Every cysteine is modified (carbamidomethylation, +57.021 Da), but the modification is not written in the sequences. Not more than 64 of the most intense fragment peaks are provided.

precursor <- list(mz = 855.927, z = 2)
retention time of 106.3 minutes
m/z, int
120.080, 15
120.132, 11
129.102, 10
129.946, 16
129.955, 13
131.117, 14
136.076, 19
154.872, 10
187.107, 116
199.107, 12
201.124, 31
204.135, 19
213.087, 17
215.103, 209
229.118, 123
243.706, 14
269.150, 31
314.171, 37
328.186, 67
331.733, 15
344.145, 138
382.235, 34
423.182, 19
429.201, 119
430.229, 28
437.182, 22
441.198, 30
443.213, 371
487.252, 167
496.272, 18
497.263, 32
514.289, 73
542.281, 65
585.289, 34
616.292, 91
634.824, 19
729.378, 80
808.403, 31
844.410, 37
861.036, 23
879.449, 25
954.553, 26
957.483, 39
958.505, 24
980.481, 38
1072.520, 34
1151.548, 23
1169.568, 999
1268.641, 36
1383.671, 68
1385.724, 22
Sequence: VDIDVPDLDIEGPEGK
Chance of being right: 0.99
Share of listed intensity explained: 82%
Source protein: AHNAK nucleoprotein (Ahnak, E9Q616)
Precursor neutral mass: 1709.839 Da
Residues the ladder does not order: V1-D2, P13-E14, G15-K16
Fragment assignments: 204.135 y2 +GK, 430.229 y4 +PE, 487.252 y5 +G, 616.292 y6 +E, 729.378 y7 +I, 844.410 y8 +D, 957.483 y9 +L, 1072.520 y10 +D, 1169.568 y11 +P, 585.289 y11^2+, 1268.641 y12 +V, 634.824 y12^2+, 1383.671 y13 +D, 215.103 b2 +VD, 328.186 b3 +I, 443.213 b4 +D, 542.281 b5 +V, 129.102 y1-18, 1151.548 y11-18, 187.107 a2, 514.289 a5, 201.124 internal DI-28, 213.087 internal PD, 229.118 internal DI, 344.145 internal DID, 441.198 internal PDLD

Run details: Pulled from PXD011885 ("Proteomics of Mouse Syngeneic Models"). The sample was sourced from Mus musculus. Protease for the digest: trypsin. Spectra were acquired by HCD fragmentation; the instrument was Q Exactive.